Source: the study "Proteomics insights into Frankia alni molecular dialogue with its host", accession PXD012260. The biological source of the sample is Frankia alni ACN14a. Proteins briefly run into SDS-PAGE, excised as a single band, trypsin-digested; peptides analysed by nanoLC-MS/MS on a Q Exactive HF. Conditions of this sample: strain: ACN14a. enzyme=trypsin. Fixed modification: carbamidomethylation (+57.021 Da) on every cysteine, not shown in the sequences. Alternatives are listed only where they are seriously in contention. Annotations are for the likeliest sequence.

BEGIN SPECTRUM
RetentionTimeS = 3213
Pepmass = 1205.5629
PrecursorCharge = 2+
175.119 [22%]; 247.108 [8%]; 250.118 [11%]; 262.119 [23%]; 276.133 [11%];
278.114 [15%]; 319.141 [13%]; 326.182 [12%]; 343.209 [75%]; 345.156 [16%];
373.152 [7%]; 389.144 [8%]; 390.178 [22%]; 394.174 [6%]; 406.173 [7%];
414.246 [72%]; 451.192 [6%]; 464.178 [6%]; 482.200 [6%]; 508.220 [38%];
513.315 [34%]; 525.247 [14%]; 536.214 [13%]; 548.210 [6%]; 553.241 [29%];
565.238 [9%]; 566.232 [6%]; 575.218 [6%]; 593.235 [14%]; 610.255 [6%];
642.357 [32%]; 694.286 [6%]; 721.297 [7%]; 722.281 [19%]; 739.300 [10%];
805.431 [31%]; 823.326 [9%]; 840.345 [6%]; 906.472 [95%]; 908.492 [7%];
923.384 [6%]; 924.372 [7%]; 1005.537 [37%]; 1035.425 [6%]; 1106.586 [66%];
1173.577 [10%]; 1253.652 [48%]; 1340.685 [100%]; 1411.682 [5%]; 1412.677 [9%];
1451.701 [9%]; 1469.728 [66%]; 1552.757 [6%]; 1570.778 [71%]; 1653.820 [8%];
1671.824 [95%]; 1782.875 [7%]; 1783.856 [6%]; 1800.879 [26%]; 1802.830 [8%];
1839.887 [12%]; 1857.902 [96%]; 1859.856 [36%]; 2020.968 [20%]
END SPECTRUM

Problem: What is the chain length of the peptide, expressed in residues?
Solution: It contains 22 residues.

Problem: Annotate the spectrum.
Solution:
ion	m/z
y1	175.119
y3	343.209
y4	414.246
y5	513.315
y6	642.357
y8	906.472
y9	1005.537
y10	1106.586
y11	1253.652
y12	1340.685
y13	1469.728
y14	1570.778
y15	1671.824
y16	1800.879
y17	1857.902
y18	2020.968
b3	276.133
b4	390.178
b5	553.241
b7	739.300
b8	840.345
y3-NH3	326.182
y14-H2O	1552.757
y15-H2O	1653.820
y17-H2O	1839.887
b4-NH3	373.152
b5-NH3	536.214
b6-NH3	593.235
b7-H2O	721.297
b7-NH3	722.281
b8-NH3	823.326
b9-H2O	923.384
b9-NH3	924.372
a5	525.247
internal NY-CO	250.118
internal FN	262.119
internal NY	278.114
internal GFN	319.141
internal NYGE	464.178

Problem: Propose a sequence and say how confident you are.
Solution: AGFNYGETTESFTVTYEVAPAR (prob. 99%)

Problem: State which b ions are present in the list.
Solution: b3, b4, b5, b7 and b8.

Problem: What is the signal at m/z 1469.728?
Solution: The identity of the m/z 1469.728 peak is y13: the last 13 residues (ESFTVTYEVAPAR), charge 1+.